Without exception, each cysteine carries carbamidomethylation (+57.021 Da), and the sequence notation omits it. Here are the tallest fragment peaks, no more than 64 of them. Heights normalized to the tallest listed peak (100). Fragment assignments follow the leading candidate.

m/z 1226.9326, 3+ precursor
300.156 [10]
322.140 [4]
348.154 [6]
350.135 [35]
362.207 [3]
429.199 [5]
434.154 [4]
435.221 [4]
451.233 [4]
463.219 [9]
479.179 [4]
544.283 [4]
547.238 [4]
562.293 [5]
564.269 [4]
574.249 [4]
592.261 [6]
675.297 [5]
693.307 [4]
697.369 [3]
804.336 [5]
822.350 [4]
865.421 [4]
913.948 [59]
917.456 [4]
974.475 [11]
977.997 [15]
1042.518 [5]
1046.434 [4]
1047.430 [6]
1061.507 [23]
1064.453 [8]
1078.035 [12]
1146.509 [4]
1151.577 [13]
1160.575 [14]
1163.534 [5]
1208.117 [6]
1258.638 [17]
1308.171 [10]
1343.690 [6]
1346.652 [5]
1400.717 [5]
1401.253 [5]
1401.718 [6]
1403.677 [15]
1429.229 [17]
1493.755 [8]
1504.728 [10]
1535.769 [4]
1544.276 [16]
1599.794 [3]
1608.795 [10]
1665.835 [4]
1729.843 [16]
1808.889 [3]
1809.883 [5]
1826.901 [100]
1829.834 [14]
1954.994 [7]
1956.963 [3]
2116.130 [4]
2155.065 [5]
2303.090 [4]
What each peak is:
1826.901 y16
913.948 y16++
350.135 b3
1061.507 y9
1258.638 y22++
1429.229 y26++
1729.843 y15
1544.276 y28++
977.997 y17++
1403.677 y12
1160.575 y10
1151.577 y20++
1078.035 y19++
974.475 y8
1308.171 y23++
1504.728 y13
300.156 int. GEL
1608.795 y29++
463.219 b4
1493.755 y27++
1064.453 b10
1954.994 y17
1208.117 y21++
1047.430 b10-NH3
1343.690 y24++
592.261 b5
348.154 int. FAE
429.199 int. GELE
1400.717 y25++
675.297 b6-H2O
2155.065 y19
1042.518 y18++
1809.883 y16-NH3
804.336 b7-H2O
1346.652 y11
1163.534 b11
1535.769 y28-NH3++
564.269 a5
1046.434 b10-H2O
917.456 y7
693.307 b6
865.421 y15++
435.221 a4
322.140 a3
451.233 y3
574.249 b5-H2O
822.350 b7
1146.509 b11-NH3
697.369 y5
362.207 int. TLF
1808.889 y16-H2O
1599.794 y29-H2O++
Best hit: YGELETEGNAVTLFAEKPPQTGWVSGGYFVFER
Match confidence: very high, 99%
Lower-ranked matches: nothing close
PTMs: none | Molecular formula: C170H244N40O52 | Calculated mass: 3677.7678 Da | Intensity explained: 90% | Species: Frankia alni | Precursor neutral mass: 3677.776 Da

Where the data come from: Organism of origin: Frankia alni ACN14a. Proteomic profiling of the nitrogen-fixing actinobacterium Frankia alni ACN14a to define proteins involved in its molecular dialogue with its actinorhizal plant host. Protease used: trypsin. The experiment used Q Exactive as its mass spectrometer.